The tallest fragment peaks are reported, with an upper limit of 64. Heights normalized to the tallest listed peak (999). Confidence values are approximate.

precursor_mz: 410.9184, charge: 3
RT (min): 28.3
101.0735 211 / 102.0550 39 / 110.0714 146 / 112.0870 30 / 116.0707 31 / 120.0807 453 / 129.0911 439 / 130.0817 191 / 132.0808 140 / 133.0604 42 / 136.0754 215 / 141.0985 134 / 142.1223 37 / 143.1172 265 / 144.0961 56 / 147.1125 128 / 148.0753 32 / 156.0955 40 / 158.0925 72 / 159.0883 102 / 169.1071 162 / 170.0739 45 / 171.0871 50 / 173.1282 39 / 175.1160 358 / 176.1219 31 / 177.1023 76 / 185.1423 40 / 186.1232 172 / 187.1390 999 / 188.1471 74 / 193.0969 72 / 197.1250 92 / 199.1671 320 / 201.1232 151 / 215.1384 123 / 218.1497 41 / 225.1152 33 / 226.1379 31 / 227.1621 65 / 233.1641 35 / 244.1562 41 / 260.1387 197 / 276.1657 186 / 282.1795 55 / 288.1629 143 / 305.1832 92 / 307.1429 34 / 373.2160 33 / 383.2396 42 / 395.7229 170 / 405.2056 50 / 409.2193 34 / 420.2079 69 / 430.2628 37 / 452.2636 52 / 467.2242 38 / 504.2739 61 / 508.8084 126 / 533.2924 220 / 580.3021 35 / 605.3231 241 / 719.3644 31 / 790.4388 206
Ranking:
* TLLIK(cam)TVETR (90%)
Elemental formula: C54H99N15O17; Calculated mass: 1229.7343 Da; Bond coverage: 8 of 9; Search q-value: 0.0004; Protein: Vimentin (VIM, P08670); Location: 441-450; Organism: Homo sapiens; Residues whose order the peaks leave open: T1-L2
Identified fragments: 175.1160 [y1]; 276.1657 [y2]; 405.2056 [y3]; 504.2739 [y4]; 605.3231 [y5]; 790.4388 [y6]; 395.7229 [y6^2]; 452.2636 [y7^2]; 508.8084 [y8^2]; 215.1384 [b2]; 158.0925 [y1-NH3]; 197.1250 [b2-H2O]; 102.0550 [Imm-E]; 112.0870 [Imm-R-NH3]

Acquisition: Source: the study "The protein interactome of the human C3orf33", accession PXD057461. The sample comes from Homo sapiens. Recorded for this sample: strain: U2OS; material: cells; genotype: stable expression of 3xFlag-tagged C3orf33; treatment: anti-Flag affinity purification; medium: DMEM high glucose with 10% FBS; extract: anti-Flag bead eluate (3xFlag peptide competition). The protease here was trypsin. The spectra were recorded on Q Exactive.